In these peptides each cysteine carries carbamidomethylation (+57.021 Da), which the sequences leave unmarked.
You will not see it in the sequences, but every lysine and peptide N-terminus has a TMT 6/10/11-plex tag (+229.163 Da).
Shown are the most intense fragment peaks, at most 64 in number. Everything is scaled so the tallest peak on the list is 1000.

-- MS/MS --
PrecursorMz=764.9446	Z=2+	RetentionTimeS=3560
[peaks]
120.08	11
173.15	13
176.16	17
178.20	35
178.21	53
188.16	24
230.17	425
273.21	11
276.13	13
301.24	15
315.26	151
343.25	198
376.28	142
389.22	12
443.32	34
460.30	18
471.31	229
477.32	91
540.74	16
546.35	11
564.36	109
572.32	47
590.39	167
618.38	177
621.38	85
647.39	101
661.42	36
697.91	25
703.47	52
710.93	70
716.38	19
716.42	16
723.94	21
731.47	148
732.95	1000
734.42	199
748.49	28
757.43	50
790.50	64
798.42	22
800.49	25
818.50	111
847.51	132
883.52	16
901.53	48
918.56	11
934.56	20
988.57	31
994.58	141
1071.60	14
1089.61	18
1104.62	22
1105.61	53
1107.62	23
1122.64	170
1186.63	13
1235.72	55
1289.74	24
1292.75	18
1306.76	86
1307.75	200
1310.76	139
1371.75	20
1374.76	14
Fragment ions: 376.28: y1, 477.32: y2, 564.36: y3, 798.42: y5, 1186.63: y8, 343.25: b1, 471.31: b2, 618.38: b3, 731.47: b4, 818.50: b5, 460.30: y2-NH3, 546.35: y3-H2O, 647.39: y4-CH4SO, 734.42: y5-CH4SO, 847.51: y6-CH4SO, 994.58: y7-CH4SO, 1122.64: y8-CH4SO, 800.49: b5-H2O, 901.53: b6-CH4SO, 988.57: b7-CH4SO, 1089.61: b8-CH4SO, 315.26: a1, 443.32: a2, 590.39: a3, 703.47: a4, 790.50: a5, 732.95: precursor-CH4SO(2+), 389.22: internal QFL, 120.08: Imm-F, 230.17: cleaved tag
Candidate: IQFLSM(+15.99)STK
Confidence: very high
Modified residues: oxidation on M6; Elemental formula: C63[13C]8H119N13[15N]2O19S; Intensity explained: 76%; Bonds covered: 8 of 8; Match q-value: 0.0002; Protein's organism: Mus musculus

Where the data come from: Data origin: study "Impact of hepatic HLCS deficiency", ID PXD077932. This one is from Mus musculus. Recorded for this sample: run type: fraction series; material: liver; genotype: Hlcs floxed; time: 24 h fasted; tmt mix: eGFP-injected control and iCre-injected Hlcs liver knockout; fraction: 12. Peptides were generated by digestion with trypsin. Instrument = Orbitrap Fusion Lumos; fragmentation = HCD.